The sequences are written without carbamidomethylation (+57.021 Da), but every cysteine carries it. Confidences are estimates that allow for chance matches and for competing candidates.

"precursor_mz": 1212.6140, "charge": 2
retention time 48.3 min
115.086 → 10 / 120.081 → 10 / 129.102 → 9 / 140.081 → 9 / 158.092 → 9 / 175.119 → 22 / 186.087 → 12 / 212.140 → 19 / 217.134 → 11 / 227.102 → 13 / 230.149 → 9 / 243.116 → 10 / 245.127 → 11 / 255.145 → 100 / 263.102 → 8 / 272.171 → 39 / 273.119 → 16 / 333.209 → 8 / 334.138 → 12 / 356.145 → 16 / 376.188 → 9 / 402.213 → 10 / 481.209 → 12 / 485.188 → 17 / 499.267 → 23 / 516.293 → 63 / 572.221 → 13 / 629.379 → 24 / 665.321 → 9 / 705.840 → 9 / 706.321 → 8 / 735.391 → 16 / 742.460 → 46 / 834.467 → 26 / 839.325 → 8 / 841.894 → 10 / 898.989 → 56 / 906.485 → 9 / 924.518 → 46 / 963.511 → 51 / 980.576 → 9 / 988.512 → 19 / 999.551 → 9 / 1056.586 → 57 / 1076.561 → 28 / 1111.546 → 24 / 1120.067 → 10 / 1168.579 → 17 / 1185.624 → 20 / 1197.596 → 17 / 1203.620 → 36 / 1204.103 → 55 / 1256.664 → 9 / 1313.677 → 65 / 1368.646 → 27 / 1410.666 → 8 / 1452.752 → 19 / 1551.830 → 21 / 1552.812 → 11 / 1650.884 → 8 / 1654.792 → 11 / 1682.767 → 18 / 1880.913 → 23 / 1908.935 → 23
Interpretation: ANSPEEEVVRGAEGGAELLPFPR
Assignment confidence: 0.99
Modified residues: none; Formula: C105H166N30O36; Calculated mass: 2423.2081 Da; Error: +2.2 ppm; Share of listed intensity explained: 80%; Bond coverage: 16 of 22; Residues the ladder does not order: A1-N2, P4-E5, G15-E17, P20-F21
Peak assignments: y1 +R = 175.119, y2 +P = 272.171, y4 +PF = 516.293, y5 +L = 629.379, y6 +L = 742.460, y9 +GAE = 999.551, y10 +G = 1056.586, y11 +E = 1185.624, y12 +A = 1256.664, y13 +G = 1313.677, y14^2 +R = 735.391, y16^2 +VV = 834.467, y17^2 +E = 898.989, y18^2 +E = 963.511, y20^2 +PE = 1076.561, y21^2 +S = 1120.067, b2 +AN = 186.087, b3 +S = 273.119, b10 = 1111.546, b11 +G = 1168.579, b13 +AE = 1368.646, b17 = 1682.767, b17^2 = 841.894, b19 +LL = 1908.935, y2-17 = 255.145, y3-17 = 402.213, y4-17 = 499.267, y8-18 = 924.518, y14-17 = 1452.752, y15-17 = 1551.830, y16-17 = 1650.884, b5-18 = 481.209, a2 = 158.092, a3 = 245.127, precursor-18^2 = 1203.620, precursor-17^2 = 1204.103, PE internal = 227.102, PEE internal = 356.145, PEEE internal = 485.188, Imm-F = 120.081

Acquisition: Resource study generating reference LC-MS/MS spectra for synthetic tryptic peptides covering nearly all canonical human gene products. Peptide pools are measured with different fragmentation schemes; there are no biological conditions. Recorded for this sample: run type: standard. The data were collected using HCD fragmentation. Source: synthetic peptides.